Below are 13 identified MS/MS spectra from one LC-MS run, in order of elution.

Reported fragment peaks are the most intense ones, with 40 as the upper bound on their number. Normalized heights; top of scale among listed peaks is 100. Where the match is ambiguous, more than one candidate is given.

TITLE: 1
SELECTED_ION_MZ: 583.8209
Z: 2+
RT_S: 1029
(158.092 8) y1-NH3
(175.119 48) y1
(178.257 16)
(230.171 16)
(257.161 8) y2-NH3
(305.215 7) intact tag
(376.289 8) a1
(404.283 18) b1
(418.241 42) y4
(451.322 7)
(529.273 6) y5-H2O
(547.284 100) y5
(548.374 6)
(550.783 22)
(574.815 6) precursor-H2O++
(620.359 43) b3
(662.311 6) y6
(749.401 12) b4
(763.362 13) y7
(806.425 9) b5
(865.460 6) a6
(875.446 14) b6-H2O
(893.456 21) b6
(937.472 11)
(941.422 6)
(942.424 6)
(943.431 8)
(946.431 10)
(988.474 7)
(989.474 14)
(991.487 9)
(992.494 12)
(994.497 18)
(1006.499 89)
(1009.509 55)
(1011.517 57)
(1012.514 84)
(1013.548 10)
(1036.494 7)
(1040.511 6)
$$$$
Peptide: (+304.21)-VTDEGSVR
Chance of being right: 0.99
Modified residues: a TMTpro tag on the N-terminus | Calculated monoisotopic mass: 1165.6264 Da | Matched intensity: 44% | Protein match: Synaptopodin 2-like protein (Synpo2l, Q8BWB1) | Taxon: Mus musculus | Stretches of unproven order: none

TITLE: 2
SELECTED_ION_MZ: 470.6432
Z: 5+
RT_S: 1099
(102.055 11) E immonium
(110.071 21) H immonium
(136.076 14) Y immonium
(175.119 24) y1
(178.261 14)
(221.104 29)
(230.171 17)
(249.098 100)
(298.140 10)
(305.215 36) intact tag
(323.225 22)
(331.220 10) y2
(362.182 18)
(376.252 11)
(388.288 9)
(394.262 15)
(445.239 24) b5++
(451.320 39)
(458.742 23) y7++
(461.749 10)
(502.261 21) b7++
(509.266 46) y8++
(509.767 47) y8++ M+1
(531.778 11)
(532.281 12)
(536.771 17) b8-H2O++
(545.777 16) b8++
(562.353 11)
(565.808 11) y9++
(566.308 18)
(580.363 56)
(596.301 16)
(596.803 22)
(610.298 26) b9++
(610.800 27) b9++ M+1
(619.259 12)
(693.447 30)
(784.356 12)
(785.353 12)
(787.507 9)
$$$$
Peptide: (+304.21)-RPTDDGGSEITGYHVERR
Chance of being right: 0.90
Modified residues: a TMTpro tag on the N-terminus | Calculated monoisotopic mass: 2348.1794 Da | Matched intensity: 42% | Protein match: Titin (Ttn, A2ASS6) | Taxon: Mus musculus | Stretches of unproven order: R1-D5, G12-E16

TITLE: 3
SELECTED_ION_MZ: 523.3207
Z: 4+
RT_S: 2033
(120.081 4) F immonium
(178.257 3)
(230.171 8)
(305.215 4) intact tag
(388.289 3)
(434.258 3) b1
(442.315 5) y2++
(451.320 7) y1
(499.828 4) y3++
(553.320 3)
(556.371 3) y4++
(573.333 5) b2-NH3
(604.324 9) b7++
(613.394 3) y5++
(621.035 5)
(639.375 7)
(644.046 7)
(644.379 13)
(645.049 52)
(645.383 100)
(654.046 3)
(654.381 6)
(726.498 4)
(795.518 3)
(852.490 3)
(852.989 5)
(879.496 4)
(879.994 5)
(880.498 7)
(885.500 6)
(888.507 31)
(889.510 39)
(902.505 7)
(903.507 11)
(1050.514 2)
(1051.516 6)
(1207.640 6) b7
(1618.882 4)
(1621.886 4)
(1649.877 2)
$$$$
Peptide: (+304.21)-ERFQNLDK(+304.21)K(+304.21)
Chance of being right: 0.90
Modified residues: a TMTpro tag on the N-terminus, a TMTpro tag on K8 and a TMTpro tag on K9 | Calculated monoisotopic mass: 2089.2466 Da | Matched intensity: 13% | Stretches of unproven order: R2-Q4

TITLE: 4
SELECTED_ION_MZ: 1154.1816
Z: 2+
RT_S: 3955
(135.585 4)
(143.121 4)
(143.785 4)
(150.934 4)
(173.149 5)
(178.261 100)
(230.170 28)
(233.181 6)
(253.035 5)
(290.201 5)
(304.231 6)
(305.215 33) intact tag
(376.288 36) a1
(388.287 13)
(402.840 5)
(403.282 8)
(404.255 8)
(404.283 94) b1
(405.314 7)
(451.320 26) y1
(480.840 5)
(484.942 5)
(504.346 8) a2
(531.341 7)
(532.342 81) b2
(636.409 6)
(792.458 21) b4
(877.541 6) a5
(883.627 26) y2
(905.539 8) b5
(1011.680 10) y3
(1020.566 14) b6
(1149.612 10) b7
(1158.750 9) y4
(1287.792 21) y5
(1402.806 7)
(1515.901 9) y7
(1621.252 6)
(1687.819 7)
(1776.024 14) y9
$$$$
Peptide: (+304.21)-VQPYLDEFQK(+304.21)K(+304.21)
Chance of being right: 0.99
Modified residues: a TMTpro tag on the N-terminus, a TMTpro tag on K10 and a TMTpro tag on K11 | Calculated monoisotopic mass: 2306.3456 Da | Matched intensity: 63% | Stretches of unproven order: P3-Y4

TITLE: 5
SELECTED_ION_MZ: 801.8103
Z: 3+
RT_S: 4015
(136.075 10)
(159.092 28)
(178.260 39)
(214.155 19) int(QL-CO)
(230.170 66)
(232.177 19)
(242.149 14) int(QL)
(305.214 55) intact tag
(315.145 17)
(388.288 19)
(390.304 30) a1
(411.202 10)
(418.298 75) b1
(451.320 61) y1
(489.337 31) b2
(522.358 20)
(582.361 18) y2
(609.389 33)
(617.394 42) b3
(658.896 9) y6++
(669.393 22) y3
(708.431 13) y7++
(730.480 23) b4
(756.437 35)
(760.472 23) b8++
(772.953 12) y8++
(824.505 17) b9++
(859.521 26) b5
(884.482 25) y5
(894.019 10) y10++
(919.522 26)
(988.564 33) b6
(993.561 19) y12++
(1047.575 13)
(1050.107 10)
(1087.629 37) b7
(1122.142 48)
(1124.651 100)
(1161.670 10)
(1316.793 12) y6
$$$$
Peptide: (+304.21)-IAQLEEVK(+304.21)QSSMK(+304.21)
Chance of being right: 0.99
Modified residues: a TMTpro tag on the N-terminus, a TMTpro tag on K8 and a TMTpro tag on K13 | Calculated monoisotopic mass: 2402.4025 Da | Matched intensity: 55% | Protein match: ATP synthase peripheral stalk subunit b, mitochondrial (Atp5pb, Q9CQQ7) | Taxon: Mus musculus | Stretches of unproven order: none

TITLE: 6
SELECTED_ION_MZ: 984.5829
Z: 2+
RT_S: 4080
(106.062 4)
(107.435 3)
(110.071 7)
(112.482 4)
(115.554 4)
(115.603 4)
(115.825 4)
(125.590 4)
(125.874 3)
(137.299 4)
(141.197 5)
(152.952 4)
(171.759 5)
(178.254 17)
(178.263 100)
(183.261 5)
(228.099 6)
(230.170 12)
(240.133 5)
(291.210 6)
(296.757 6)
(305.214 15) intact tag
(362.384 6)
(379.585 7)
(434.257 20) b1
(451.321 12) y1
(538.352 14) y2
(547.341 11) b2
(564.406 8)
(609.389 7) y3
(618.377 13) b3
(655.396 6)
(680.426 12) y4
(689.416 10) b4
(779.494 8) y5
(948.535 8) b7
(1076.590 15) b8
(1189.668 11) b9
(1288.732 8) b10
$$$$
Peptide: (+304.21)-EIAASTAQLVAASK(+304.21)
Chance of being right: 0.99
Modified residues: a TMTpro tag on the N-terminus and a TMTpro tag on K14 | Calculated monoisotopic mass: 1967.1548 Da | Matched intensity: 41% | Stretches of unproven order: S5-A7

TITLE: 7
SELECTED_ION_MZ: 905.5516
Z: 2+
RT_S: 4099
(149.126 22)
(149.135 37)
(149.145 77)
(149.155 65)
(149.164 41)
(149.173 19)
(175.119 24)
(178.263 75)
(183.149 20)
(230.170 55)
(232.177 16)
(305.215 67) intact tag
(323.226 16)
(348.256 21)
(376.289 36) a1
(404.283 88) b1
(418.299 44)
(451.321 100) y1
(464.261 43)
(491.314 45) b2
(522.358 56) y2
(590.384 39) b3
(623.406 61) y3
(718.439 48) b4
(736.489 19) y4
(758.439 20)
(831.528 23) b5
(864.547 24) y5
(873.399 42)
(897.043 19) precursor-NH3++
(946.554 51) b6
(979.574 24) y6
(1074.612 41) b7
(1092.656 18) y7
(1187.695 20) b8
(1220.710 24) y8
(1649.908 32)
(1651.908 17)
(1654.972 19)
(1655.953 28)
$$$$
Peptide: (+304.21)-VSVQLDQLTAK(+304.21)
Chance of being right: 0.99
Modified residues: a TMTpro tag on the N-terminus and a TMTpro tag on K11 | Calculated monoisotopic mass: 1809.0857 Da | Matched intensity: 52% | Protein match: Early endosome antigen 1 (Eea1, Q8BL66) | Taxon: Mus musculus | Stretches of unproven order: none

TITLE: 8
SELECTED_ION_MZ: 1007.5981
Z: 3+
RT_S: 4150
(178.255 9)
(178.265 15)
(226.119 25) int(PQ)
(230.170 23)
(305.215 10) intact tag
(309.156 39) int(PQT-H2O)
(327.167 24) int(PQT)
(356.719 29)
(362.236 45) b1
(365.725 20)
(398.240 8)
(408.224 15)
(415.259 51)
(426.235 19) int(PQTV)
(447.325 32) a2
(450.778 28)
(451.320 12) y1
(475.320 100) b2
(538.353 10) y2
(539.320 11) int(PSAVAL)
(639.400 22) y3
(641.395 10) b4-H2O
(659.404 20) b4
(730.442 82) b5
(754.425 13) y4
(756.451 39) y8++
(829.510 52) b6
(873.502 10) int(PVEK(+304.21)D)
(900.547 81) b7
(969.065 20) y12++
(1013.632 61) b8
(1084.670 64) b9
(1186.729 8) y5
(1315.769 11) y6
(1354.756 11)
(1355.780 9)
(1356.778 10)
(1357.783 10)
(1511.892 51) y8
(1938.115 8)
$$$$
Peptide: (+304.21)-GLPSAVALAPQTVPVEK(+304.21)DTSK(+304.21)
Chance of being right: 0.99
Modified residues: a TMTpro tag on the N-terminus, a TMTpro tag on K17 and a TMTpro tag on K21 | Calculated monoisotopic mass: 3019.7739 Da | Matched intensity: 78% | Protein match: Nascent polypeptide-associated complex subunit alpha, muscle-specific form (Naca, P70670) | Taxon: Mus musculus | Stretches of unproven order: P3-S4, P10-V13, P14-V15

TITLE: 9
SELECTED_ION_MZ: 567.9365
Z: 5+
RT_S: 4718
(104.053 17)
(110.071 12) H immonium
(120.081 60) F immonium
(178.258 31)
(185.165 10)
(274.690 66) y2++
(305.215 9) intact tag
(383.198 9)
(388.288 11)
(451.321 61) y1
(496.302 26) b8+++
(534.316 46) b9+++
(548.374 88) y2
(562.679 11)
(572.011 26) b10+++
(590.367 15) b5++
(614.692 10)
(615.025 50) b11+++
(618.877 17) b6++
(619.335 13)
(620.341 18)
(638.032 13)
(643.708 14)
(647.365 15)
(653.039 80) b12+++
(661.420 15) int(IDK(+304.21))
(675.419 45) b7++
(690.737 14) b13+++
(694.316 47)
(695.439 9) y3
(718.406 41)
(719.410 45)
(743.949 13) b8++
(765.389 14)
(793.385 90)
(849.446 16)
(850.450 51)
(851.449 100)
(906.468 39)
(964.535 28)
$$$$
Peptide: (+304.21)-VIDK(+304.21)DGIHNLENIAFPK(+304.21)
Chance of being right: 0.99
Modified residues: a TMTpro tag on the N-terminus, a TMTpro tag on K4 and a TMTpro tag on K17 | Calculated monoisotopic mass: 2834.6476 Da | Matched intensity: 50% | Protein match: Proteasome subunit beta type-2 (Psmb2, Q9R1P3) | Taxon: Mus musculus | Stretches of unproven order: V1-D5

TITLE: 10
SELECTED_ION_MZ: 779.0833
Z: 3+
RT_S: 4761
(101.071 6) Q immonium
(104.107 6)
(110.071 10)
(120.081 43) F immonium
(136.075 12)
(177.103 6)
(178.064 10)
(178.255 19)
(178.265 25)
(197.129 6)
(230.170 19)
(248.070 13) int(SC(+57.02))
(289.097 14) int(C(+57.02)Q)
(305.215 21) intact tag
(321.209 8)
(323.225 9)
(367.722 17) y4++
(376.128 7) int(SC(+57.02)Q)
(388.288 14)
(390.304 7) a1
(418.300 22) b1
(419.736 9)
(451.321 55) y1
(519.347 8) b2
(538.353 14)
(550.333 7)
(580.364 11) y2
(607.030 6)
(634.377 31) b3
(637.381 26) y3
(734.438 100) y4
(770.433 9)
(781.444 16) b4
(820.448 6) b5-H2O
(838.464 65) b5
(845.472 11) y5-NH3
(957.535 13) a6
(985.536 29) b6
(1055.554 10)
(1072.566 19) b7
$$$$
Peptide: (+304.21)-LTDFGFSC(+57.02)QLQPGEK(+304.21)
Chance of being right: 0.99
Modified residues: a TMTpro tag on the N-terminus, carbamidomethylation on C8 and a TMTpro tag on K15 | Calculated monoisotopic mass: 2334.2175 Da | Matched intensity: 73% | Protein match: Phosphorylase b kinase gamma catalytic chain, skeletal muscle/heart isoform (Phkg1, P07934) | Taxon: Mus musculus | Stretches of unproven order: C8-Q11

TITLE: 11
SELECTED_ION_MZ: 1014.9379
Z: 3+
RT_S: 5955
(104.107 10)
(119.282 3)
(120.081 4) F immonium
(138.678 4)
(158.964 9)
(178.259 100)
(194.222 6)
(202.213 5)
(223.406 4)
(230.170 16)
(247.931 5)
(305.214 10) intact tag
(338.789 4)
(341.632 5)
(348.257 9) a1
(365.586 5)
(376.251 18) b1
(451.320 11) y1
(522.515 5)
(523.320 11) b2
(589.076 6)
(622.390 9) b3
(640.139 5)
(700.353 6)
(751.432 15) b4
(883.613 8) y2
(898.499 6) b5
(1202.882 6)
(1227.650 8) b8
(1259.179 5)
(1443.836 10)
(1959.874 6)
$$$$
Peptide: (+304.21)-AFVEFLTDEIK(+304.21)EEK(+304.21)K(+304.21)
Chance of being right: 0.99
Modified residues: a TMTpro tag on the N-terminus, a TMTpro tag on K11, a TMTpro tag on K14 and a TMTpro tag on K15 | Calculated monoisotopic mass: 3041.7795 Da | Matched intensity: 33% | Protein match: Complement component 1 Q subcomponent-binding protein, mitochondrial (C1qbp, O35658) | Taxon: Mus musculus | Stretches of unproven order: L6-D8, E9-E13

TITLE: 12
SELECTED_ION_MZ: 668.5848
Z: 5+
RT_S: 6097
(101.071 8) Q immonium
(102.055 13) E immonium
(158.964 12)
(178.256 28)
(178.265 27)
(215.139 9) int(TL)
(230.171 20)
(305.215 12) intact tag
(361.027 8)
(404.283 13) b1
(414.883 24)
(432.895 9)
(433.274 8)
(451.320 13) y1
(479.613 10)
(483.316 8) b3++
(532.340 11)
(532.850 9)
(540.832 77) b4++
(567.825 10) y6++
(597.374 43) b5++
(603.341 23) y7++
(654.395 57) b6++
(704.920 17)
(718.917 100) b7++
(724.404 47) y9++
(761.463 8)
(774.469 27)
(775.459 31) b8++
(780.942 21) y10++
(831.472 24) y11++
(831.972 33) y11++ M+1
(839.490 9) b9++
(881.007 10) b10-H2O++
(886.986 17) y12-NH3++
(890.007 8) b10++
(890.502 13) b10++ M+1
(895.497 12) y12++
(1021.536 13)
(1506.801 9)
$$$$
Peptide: (+304.21)-VEK(+304.21)DLNELQTLIEAHFENRK(+304.21)
Chance of being right: 0.99
Modified residues: a TMTpro tag on the N-terminus, a TMTpro tag on K3 and a TMTpro tag on K20 | Calculated monoisotopic mass: 3337.8816 Da | Matched intensity: 72% | Protein match: Troponin T, cardiac muscle (Tnnt2, P50752) | Taxon: Mus musculus | Stretches of unproven order: E2-K3, I12-E13, H15-R19

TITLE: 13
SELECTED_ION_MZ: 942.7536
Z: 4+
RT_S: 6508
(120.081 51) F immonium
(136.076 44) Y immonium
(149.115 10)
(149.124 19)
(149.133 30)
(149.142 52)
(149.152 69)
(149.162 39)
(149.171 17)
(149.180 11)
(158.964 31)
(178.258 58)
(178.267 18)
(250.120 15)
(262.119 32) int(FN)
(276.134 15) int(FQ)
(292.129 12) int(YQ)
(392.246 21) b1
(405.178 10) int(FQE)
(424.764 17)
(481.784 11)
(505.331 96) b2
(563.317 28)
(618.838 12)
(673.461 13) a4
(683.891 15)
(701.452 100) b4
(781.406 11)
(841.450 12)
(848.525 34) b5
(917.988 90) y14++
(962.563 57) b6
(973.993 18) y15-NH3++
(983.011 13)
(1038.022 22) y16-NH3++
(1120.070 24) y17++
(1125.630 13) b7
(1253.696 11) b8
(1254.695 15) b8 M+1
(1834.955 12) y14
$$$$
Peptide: (+304.21)-SIPVFNYQLYFQEPGVAEAELEK(+304.21)NMSR
Chance of being right: 0.90
Modified residues: a TMTpro tag on the N-terminus and a TMTpro tag on K23 | Calculated monoisotopic mass: 3766.9526 Da | Matched intensity: 59% | Protein match: Bifunctional epoxide hydrolase 2 (Ephx2, P34914) | Taxon: Mus musculus | Stretches of unproven order: P3-V4, L9-Y10, F11-E13, P14-R27

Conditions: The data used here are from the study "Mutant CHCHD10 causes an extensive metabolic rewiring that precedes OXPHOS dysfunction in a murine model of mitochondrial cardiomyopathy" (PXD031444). In terms of species, the sample is from Mus musculus. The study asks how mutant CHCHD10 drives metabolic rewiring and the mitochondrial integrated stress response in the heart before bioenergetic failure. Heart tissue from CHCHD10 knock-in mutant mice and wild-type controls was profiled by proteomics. The sample: material: heart. The enzyme used for digestion was trypsin. MS instrument: Orbitrap Fusion Lumos | fragmentation: HCD.